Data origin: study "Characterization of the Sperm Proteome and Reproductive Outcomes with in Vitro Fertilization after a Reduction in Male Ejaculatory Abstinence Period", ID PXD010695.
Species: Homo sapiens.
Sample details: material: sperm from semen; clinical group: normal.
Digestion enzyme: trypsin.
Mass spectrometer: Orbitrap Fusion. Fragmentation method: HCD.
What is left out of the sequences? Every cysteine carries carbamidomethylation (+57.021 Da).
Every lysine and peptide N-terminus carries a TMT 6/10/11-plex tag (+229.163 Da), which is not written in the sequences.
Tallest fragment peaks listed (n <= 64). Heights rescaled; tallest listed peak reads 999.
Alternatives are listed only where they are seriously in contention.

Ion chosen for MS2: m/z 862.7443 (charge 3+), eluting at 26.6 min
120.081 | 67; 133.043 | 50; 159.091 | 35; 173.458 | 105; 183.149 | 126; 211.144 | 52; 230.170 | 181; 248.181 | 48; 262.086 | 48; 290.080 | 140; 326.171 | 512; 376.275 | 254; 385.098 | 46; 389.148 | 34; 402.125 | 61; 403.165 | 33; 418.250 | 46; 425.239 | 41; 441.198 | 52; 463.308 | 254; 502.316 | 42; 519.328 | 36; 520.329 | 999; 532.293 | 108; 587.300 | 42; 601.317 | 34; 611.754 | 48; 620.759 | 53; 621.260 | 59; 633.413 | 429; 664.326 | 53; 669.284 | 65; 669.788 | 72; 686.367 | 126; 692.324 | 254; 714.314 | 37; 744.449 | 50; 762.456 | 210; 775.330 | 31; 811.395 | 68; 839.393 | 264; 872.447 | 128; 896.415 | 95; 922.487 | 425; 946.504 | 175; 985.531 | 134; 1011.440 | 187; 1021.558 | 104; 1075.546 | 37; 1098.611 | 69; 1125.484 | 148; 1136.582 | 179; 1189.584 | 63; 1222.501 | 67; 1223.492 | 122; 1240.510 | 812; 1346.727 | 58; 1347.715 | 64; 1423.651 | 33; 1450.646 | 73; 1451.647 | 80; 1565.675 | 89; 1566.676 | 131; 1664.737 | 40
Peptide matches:
  STNCFGDNDPIDVCEIGSK (99%)
Formula: C102[13C]8H174N26[15N]2O39S2
Calculated monoisotopic mass: 2585.2143 Da
Precursor mass error: -1.3 ppm
Share of listed intensity explained: 82%
Bond coverage: 16 of 18
Protein: Inorganic pyrophosphatase 2, mitochondrial (PPA2, Q9H2U2)
Measured neutral mass: 2585.211 Da
Annotated peaks:
120.081 | 67 (immonium F); 133.043 | 50 (immonium C(cam)); 159.091 | 35 (unassigned); 173.458 | 105 (unassigned); 183.149 | 126 (int. PI-CO); 211.144 | 52 (int. PI); 230.170 | 181 (intact tag); 248.181 | 48 (unassigned); 262.086 | 48 (int. CE-CO); 290.080 | 140 (int. CE); 326.171 | 512 (int. DPI); 376.275 | 254 (y(1)); 385.098 | 46 (unassigned); 389.148 | 34 (int. VCE); 402.125 | 61 (int. GDND); 403.165 | 33 (int. CEI); 418.250 | 46 (b(2)); 425.239 | 41 (int. PIDV); 441.198 | 52 (int. DPID); 463.308 | 254 (y(2)); 502.316 | 42 (y(3)-H2O); 519.328 | 36 (unassigned); 520.329 | 999 (y(3)); 532.293 | 108 (b(3)); 587.300 | 42 (unassigned); 601.317 | 34 (unassigned); 611.754 | 48 (unassigned); 620.759 | 53 (unassigned); 621.260 | 59 (unassigned); 633.413 | 429 (y(4)); 664.326 | 53 (a(4)); 669.284 | 65 (unassigned); 669.788 | 72 (unassigned); 686.367 | 126 (unassigned); 692.324 | 254 (b(4)); 714.314 | 37 (int. PIDVCE); 744.449 | 50 (y(5)-H2O); 762.456 | 210 (y(5)); 775.330 | 31 (unassigned); 811.395 | 68 (a(5)); 839.393 | 264 (b(5)); 872.447 | 128 (unassigned); 896.415 | 95 (b(6)); 922.487 | 425 (y(6)); 946.504 | 175 (unassigned); 985.531 | 134 (unassigned); 1011.440 | 187 (b(7)); 1021.558 | 104 (y(7)); 1075.546 | 37 (unassigned); 1098.611 | 69 (unassigned); 1125.484 | 148 (b(8)); 1136.582 | 179 (y(8)); 1189.584 | 63 (unassigned); 1222.501 | 67 (b(9)-H2O); 1223.492 | 122 (b(9)-NH3); 1240.510 | 812 (b(9)); 1346.727 | 58 (y(10)); 1347.715 | 64 (unassigned); 1423.651 | 33 (unassigned); 1450.646 | 73 (b(11)); 1451.647 | 80 (b(11) 13C); 1565.675 | 89 (b(12)); 1566.676 | 131 (b(12) 13C); 1664.737 | 40 (b(13))